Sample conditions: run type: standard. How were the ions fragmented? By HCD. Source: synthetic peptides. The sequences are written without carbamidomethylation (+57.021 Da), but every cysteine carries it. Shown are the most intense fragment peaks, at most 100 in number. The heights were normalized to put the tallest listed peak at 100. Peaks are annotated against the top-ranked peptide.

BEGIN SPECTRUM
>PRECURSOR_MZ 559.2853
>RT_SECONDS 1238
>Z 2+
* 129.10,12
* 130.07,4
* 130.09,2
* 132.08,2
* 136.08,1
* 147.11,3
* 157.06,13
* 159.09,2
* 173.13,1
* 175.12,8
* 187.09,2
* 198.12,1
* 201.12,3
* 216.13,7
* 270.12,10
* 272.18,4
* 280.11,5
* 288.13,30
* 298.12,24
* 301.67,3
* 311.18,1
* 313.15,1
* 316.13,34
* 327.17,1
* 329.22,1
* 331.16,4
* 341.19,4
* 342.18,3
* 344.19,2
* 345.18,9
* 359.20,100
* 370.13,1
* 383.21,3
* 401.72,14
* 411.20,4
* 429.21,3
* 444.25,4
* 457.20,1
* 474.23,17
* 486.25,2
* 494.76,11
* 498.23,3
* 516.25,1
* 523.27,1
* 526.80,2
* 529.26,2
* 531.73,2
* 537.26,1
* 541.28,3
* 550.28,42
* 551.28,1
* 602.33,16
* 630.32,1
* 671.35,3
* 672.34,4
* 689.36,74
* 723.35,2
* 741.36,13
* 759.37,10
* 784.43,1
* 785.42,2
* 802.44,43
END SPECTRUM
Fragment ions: 175.12 -> y1, 359.20 -> y3, 474.23 -> y4, 602.33 -> y5, 301.67 -> y5 2+, 689.36 -> y6, 345.18 -> y6 2+, 802.44 -> y7, 401.72 -> y7 2+, 494.76 -> y8 2+, 316.13 -> b2, 429.21 -> b3, 516.25 -> b4, 759.37 -> b6, 341.19 -> y3-H2O, 342.18 -> y3-NH3, 457.20 -> y4-NH3, 671.35 -> y6-H2O, 672.34 -> y6-NH3, 784.43 -> y7-H2O, 785.42 -> y7-NH3, 486.25 -> y8-NH3 2+, 298.12 -> b2-H2O, 411.20 -> b3-H2O, 498.23 -> b4-H2O, 741.36 -> b6-H2O, 288.13 -> a2, 550.28 -> parent-H2O 2+, 173.13 -> internal-IS-CO, 198.12 -> internal-SK-H2O, 201.12 -> internal-IS, 216.13 -> internal-SK, 313.15 -> internal-SKD-H2O, 329.22 -> internal-ISK, 331.16 -> internal-SKD, 444.25 -> internal-ISKD, 159.09 -> immonium W
Proposed peptide: EWISKDPSR
Match confidence: firm
Calculated mass: 1116.5564 Da